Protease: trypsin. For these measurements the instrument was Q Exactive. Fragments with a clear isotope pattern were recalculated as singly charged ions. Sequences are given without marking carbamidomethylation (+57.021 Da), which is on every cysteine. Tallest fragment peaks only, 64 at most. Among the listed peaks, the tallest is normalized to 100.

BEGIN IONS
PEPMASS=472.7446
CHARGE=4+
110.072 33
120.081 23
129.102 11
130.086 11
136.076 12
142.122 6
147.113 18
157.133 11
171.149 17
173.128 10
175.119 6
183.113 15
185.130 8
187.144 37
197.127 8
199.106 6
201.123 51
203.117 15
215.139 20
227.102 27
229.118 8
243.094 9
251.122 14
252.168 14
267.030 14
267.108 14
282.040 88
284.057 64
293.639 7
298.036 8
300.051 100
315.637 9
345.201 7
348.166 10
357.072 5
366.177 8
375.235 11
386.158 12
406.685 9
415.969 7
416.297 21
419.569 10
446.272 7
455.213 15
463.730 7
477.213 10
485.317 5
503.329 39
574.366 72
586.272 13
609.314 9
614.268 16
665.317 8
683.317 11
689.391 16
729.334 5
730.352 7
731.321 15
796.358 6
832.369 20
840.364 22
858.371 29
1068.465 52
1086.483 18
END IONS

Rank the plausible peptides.
- EVHEHPEIDLDASLRK (99%)

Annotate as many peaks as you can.
- y5, 574.366
- b9-H2O, 1068.465
- a2, 201.123
- y4, 503.329
- immonium H, 110.072
- b7, 858.371
- b7-H2O, 840.364
- y3, 416.297
- y1, 147.113
- b9, 1086.483
- b5-H2O, 614.268
- y6, 689.391
- int PEID, 455.213
- y4^2, 252.168
- y1-H2O, 129.102
- y1-NH3, 130.086
- y11^3, 419.569
- b4-H2O, 477.213
- b3-H2O, 348.166
- b2, 229.118
- b3, 366.177
- y6^2, 345.201
- b6, 729.334
- y4-H2O, 485.317

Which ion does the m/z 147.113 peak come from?
At m/z 147.113 the ion is y1, which denotes the last residue (K), charge 1+.

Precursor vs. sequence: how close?
The error is +0.3 ppm, given a calculated m/z of 472.7444.

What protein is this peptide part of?
Titin isoform X1 (ttn.2, A0AC58GHF7), residues 17297 to 17312.